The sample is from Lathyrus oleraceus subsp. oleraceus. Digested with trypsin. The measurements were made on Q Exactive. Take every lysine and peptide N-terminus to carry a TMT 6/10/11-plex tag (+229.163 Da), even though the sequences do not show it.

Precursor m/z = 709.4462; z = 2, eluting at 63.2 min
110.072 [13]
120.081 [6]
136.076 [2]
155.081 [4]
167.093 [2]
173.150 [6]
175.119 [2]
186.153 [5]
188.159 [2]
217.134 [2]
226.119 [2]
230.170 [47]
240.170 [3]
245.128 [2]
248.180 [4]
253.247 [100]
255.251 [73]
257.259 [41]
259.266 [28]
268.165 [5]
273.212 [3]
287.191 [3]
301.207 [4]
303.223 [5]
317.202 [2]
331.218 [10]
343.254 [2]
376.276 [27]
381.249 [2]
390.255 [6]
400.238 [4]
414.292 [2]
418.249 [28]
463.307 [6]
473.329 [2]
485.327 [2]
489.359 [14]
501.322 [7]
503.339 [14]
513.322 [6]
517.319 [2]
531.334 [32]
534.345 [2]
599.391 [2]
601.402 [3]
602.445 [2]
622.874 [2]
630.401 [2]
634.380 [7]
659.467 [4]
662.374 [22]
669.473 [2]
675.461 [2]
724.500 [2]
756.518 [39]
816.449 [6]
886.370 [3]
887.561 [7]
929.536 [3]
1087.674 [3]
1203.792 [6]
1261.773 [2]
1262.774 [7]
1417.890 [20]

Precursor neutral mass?
Neutral mass: 1416.878 Da; formula: (m/z − 1.00728) × 2.

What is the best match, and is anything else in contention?
TSLMPGILK
Chance of being right: 99%

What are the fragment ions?
230.170 is intact tag; 756.518 is y5; 531.334 is b3; 418.249 is b2; 376.276 is y1; 662.374 is b4; 1417.890 is precursor; 503.339 is a3; 489.359 is y2; 331.218 is b1; 887.561 is y6; 634.380 is a4; 816.449 is b6; 513.322 is b3-H2O; 390.255 is a2; 303.223 is a1; 268.165 is int PGI; 659.467 is y4; 400.238 is b2-H2O; 1087.674 is y8; 929.536 is b7; 602.445 is y3; 381.249 is int PGIL

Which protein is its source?
phenylalanine--tRNA ligase (KIW84_041513, A0A9D4X9V9, Pisum sativum), residues 464 to 472.

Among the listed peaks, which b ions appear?
b1, b2, b3, b4, b6 and b7.

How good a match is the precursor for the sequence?
Theoretical m/z 709.4463; mass error -0.1 ppm.